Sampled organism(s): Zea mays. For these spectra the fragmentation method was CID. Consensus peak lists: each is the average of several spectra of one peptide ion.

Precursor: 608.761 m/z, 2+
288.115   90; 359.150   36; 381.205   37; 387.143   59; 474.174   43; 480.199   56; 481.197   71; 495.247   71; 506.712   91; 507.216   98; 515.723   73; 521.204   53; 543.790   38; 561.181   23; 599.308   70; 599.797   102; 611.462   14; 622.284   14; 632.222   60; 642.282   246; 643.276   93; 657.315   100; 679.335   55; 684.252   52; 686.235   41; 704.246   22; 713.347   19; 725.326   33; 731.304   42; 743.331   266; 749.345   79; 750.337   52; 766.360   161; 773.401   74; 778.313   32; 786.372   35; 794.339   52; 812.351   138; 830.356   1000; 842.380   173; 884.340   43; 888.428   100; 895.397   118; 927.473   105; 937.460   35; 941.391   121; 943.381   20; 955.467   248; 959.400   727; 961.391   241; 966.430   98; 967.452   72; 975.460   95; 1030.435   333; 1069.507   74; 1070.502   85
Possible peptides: {"DAAESTM(+15.99)NAYK": "99%"}
Modified residues: oxidation on M7 | Residues the ladder does not order: D1-A2, A9-K11
Explained peaks: 288.115 is int. AES; 359.150 is a4; 381.205 is y3; 387.143 is b4; 474.174 is b5; 480.199 is y8(2+); 495.247 is y4; 506.712 is y9-H2O(2+); 507.216 is y9-NH3(2+); 515.723 is y9(2+); 642.282 is y5; 643.276 is y5 13C; 679.335 is y6-CH4SO; 704.246 is b7-H2O; 725.326 is y6-H2O; 743.331 is y6; 766.360 is y7-CH4SO; 812.351 is y7-H2O; 830.356 is y7; 895.397 is y8-CH4SO; 941.391 is y8-H2O; 959.400 is y8; 966.430 is y9-CH4SO; 1030.435 is y9